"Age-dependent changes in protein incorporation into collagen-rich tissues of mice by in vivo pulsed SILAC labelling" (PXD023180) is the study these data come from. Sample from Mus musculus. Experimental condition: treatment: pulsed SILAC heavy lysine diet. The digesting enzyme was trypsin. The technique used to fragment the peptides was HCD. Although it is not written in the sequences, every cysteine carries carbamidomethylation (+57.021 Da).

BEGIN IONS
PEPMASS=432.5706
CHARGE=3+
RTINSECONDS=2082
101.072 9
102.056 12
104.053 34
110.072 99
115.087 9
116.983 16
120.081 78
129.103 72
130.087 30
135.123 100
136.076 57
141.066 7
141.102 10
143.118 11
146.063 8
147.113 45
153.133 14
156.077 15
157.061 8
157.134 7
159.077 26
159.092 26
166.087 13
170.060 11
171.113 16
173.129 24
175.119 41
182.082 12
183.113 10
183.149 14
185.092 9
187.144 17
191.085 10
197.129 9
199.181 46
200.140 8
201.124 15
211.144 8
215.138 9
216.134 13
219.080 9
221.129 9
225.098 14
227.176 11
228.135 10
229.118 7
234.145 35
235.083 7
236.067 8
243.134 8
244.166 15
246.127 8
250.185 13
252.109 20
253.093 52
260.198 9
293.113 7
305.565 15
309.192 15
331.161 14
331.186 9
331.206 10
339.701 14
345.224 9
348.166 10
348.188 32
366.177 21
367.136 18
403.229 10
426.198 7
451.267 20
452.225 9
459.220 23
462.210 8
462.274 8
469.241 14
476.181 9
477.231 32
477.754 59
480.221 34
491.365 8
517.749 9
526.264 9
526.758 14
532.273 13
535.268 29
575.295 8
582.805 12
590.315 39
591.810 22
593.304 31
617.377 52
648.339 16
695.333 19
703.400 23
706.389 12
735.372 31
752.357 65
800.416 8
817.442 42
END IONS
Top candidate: ILDHNLLENSK
ID confidence: very high, 99%
Also possible: n/a
PTMs: none; Molecular formula: C56H94N16O19; Theoretical neutral mass: 1294.6881 Da; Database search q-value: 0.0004; Protein's organism: Mus musculus; Precursor neutral mass: 1294.690 Da
Identified fragments:
imm(E): 102.056
imm(H): 110.072
y1-H2O: 129.103
y1-NH3: 130.087
y1: 147.113
y3-NH3++: 166.087
a2: 199.181
y2-H2O: 216.134
b2: 227.176
y2: 234.145
y3-NH3: 331.161
y3: 348.188
internal LDH: 366.177
internal DHN: 367.136
y4-H2O: 459.220
y8-NH3++: 469.241
y4: 477.231
y8++: 477.754
internal LDHN: 480.221
y9-H2O++: 526.264
y9-NH3++: 526.758
y9++: 535.268
b10++: 575.295
y10-H2O++: 582.805
y5: 590.315
y10++: 591.810
b5: 593.304
y6: 703.400
b6: 706.389
y7-NH3: 800.416
y7: 817.442